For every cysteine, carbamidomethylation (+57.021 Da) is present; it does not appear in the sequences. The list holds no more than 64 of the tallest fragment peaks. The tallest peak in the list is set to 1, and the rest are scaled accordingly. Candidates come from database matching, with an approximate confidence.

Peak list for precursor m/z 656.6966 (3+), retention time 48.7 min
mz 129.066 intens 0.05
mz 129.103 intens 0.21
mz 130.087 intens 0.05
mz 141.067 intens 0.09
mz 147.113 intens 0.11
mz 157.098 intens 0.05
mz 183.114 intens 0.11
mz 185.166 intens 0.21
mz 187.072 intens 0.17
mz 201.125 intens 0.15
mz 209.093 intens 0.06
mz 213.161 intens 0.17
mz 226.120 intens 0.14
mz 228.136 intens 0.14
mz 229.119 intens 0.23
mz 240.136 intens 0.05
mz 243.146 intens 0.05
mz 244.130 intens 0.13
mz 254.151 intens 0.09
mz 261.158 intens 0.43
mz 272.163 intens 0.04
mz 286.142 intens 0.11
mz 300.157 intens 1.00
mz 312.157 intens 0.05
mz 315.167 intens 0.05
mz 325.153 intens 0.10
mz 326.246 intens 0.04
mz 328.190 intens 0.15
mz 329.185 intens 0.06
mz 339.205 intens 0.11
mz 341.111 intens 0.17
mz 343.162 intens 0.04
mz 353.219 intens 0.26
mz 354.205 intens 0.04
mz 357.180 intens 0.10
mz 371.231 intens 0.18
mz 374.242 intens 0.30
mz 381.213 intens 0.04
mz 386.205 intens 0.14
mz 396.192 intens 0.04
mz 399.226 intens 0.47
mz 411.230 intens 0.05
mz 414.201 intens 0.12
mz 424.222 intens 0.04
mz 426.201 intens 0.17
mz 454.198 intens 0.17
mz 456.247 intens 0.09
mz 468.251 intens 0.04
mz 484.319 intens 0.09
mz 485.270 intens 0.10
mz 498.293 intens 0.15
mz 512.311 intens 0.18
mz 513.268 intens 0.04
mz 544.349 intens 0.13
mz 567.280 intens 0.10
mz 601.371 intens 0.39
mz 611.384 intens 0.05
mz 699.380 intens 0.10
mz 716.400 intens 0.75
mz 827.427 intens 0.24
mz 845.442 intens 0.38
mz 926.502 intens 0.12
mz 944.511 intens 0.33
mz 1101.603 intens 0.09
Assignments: 147.113 (y1), 261.158 (y2), 374.242 (y3), 544.349 (y5), 601.371 (y6), 716.400 (y7), 845.442 (y8), 944.511 (y9), 187.072 (b2), 300.157 (b3), 399.226 (b4), 512.311 (b5), 611.384 (b6), 129.103 (y1-18), 130.087 (y1-17), 243.146 (y2-18), 244.130 (y2-17), 827.427 (y8-18), 926.502 (y9-18), 381.213 (b4-18), 272.163 (a3), 371.231 (a4), 484.319 (a5), 129.066 (int. GA), 157.098 (int. VG), 185.166 (int. LV-28), 201.125 (int. DL-28), 213.161 (int. LV), 228.136 (int. IN), 229.119 (int. DL), 286.142 (int. EGV), 326.246 (int. LVI), 328.190 (int. DLV), 343.162 (int. N(deam)GGI), 357.180 (int. VGAE)
Top candidate: ADLVIVGAEGVVEN(deam)GGIINK
Probability correct: 0.99
Other contenders: -
Calculated mass: 1967.0575 Da
Precursor mass error: +5.3 ppm
Bonds covered: 13 of 19
Species: Homo sapiens
Precursor neutral mass: 1967.068 Da

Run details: Source organism: Homo sapiens. Proteins were subjected to digestion with trypsin. Fragmentation was carried out by HCD.